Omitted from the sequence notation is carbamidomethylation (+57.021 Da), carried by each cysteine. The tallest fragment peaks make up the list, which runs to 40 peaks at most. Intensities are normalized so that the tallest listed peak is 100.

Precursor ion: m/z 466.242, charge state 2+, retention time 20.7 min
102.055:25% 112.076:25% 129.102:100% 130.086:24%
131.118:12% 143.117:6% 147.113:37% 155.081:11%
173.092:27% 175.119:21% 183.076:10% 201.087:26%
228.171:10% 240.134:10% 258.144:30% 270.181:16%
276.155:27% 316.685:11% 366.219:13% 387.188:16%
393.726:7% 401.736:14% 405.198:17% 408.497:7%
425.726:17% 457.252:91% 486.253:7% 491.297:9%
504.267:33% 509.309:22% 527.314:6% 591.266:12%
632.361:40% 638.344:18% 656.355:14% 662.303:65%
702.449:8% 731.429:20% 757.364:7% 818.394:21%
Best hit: LK(fo)ACQQR
Est. probability: 75%
Lower-ranked matches: (fo)-LKACQQR [10%]
Neutral mass: 930.469 Da
Annotated peaks for the leading candidate:
- y1, 175.119
- y4, 591.266
- y5, 662.303
- y6, 818.394
- b2, 270.181
- b6, 757.364

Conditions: Taxonomy: Mus musculus. Protein digestion was performed with trypsin.